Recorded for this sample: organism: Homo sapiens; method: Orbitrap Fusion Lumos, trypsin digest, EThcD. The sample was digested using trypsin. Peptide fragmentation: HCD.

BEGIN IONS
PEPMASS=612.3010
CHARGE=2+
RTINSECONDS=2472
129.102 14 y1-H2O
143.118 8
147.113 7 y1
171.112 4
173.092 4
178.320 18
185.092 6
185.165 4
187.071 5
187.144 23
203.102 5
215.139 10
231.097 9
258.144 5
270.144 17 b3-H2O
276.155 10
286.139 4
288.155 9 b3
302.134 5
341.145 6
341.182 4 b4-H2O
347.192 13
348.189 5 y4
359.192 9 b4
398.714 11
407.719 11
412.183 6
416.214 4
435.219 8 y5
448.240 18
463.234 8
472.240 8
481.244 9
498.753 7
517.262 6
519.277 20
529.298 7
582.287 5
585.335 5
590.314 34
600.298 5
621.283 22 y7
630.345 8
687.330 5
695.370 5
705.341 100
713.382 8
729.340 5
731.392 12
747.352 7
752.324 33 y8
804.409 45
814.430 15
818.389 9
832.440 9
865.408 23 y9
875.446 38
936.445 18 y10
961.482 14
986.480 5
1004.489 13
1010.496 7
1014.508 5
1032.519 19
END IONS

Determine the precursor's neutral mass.
1222.587 Da, which is the difference m/z − 1.00728 multiplied by 2.

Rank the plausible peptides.
SSLALMGESGSGK
How sure: 99%
Further peaks fit a co-eluting peptide: TLKGETTTEAVDAATAEK, 3+, precursor 612.65. Ions: b2 215.139, y2 276.155, y3 347.192, y4 448.240, y5 519.277, b5 529.298, y6 590.314, b6 630.345, y7 705.341, b7 731.392, y8 804.409, b8 832.440, y9 875.446, b9 961.482, y10 1004.489, b10 1032.519